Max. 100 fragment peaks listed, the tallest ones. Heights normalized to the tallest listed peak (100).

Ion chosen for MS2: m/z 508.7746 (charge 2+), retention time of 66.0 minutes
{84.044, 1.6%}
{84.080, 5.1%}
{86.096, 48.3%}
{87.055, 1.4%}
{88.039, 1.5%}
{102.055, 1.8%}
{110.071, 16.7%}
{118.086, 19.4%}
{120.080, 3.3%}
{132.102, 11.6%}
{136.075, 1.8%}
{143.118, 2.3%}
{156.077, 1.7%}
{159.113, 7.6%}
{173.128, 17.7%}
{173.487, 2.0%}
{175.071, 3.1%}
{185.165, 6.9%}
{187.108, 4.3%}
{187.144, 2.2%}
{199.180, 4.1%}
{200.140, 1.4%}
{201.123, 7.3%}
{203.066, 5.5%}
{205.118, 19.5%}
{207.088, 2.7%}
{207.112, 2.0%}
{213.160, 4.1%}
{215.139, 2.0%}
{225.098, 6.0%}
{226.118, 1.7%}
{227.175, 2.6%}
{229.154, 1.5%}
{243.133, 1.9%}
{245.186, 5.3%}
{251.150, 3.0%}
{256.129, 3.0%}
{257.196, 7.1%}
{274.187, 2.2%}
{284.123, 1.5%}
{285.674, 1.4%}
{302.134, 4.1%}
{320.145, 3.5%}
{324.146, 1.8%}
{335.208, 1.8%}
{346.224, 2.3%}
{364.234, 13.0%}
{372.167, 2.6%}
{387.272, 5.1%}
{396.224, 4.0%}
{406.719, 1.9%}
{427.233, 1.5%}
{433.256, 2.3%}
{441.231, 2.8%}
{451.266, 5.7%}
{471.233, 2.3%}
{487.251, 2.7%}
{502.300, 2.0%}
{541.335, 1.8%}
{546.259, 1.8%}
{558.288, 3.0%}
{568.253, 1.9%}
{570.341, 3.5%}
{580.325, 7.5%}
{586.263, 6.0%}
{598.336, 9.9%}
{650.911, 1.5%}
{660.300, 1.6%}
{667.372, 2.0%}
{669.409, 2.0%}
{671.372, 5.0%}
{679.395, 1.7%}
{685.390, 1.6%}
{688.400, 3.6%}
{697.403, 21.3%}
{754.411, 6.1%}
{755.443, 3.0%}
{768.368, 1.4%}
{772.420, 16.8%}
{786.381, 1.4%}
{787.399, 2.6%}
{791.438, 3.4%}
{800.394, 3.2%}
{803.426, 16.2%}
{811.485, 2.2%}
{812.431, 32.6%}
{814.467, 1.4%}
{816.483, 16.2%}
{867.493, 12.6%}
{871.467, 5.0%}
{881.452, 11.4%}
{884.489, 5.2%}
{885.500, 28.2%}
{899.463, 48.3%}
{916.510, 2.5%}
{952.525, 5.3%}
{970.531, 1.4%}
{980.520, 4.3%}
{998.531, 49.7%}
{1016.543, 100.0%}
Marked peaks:
118.086 → y1+ +V
205.118 → y2+ +S
320.145 → y3+ +D
227.175 → b2+ +LL
364.234 → b3+ +H
451.266 → b4+ +S
598.336 → b5+ +F
697.403 → b6+ +V
812.431 → b7+ +D
406.719 → b7++
899.463 → b8+ +S
187.108 → y2-H2O+
302.134 → y3-H2O+
346.224 → b3-H2O+
433.256 → b4-H2O+
580.325 → b5-H2O+
679.395 → b6-H2O+
881.452 → b8-H2O+
441.231 → b8-H2O++
199.180 → a2+
570.341 → a5+
669.409 → a6+
871.467 → a8+
1016.543 → precursor+
372.167 → internal-HSF
471.233 → internal-HSFV
86.096 → imm. L/I
88.039 → imm. D
110.071 → imm. H
120.080 → imm. F
Likeliest peptide: LLHSFVDSV (firm, 99%)
Molecular formula: C47H73N11O14; Matched intensity: 53%; Bonds covered: 7 of 8; Source protein: Sterol regulatory element-binding protein 2 (SREBF2, Q12772); Location: 843-851; Measured neutral mass: 1015.535 Da; Residues the ladder does not order: none

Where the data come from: organism=Homo sapiens. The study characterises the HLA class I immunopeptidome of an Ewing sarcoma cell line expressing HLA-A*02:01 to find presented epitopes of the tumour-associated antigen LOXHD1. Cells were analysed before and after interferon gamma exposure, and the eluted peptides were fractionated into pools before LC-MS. Digestion: none; peptides measured without protease treatment. The instrument used was Orbitrap Fusion.